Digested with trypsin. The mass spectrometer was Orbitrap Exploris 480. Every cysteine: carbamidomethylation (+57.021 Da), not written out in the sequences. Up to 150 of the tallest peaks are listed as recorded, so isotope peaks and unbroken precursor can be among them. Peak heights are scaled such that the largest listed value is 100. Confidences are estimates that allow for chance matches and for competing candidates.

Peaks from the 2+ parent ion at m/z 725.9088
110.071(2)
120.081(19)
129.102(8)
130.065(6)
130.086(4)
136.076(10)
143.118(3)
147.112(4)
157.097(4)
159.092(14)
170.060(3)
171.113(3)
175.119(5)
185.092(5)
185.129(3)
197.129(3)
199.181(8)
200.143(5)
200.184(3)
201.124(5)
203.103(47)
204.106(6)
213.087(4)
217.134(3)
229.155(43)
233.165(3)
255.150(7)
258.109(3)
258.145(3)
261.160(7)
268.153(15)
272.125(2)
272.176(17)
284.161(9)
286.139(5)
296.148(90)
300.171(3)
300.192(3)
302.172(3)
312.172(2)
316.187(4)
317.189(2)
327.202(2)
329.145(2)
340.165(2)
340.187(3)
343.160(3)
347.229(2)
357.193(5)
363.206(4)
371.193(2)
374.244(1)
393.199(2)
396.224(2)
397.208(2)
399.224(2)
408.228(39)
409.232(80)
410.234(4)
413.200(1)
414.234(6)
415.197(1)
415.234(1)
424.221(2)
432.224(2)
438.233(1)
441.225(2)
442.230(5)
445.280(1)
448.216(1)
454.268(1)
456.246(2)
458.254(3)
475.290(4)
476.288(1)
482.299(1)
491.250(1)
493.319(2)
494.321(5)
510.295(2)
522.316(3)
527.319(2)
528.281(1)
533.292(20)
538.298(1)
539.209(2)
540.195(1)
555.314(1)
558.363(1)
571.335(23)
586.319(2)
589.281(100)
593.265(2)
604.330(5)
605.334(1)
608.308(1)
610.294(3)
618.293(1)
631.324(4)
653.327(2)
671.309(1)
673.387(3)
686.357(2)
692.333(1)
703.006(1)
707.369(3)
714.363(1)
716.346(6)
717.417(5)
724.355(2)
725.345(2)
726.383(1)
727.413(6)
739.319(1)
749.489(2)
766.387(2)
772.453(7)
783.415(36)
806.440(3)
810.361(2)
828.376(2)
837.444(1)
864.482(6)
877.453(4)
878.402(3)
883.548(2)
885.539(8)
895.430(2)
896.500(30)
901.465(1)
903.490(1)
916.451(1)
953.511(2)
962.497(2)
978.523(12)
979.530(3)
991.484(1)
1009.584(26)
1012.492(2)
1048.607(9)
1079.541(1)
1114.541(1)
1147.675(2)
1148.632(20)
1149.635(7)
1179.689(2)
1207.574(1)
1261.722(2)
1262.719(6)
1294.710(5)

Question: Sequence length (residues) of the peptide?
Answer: The peptide is 13 residues long.

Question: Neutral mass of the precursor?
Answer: Using (m/z − 1.00728) × 2, the mass is 1449.803 Da.

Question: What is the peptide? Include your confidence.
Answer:
1. GVDGLILPDLPWR, good, 95%

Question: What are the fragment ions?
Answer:
783.415  y6
896.500  y7
1009.584  y8
571.335  y4
159.092  imm(W)
129.102  a2
414.234  a5
442.230  b5
175.119  y1
1294.710  y11
157.097  b2
458.254  y3
272.125  b3
527.319  a6
1179.689  y10
686.357  y5
424.221  b5-18
329.145  b4
441.225  y3-17
766.387  y6-17
415.234  a5 13C
555.314  b6

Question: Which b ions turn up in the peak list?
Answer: b2, b3, b4, b5 and b6.

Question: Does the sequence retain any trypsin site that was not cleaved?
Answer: No, none.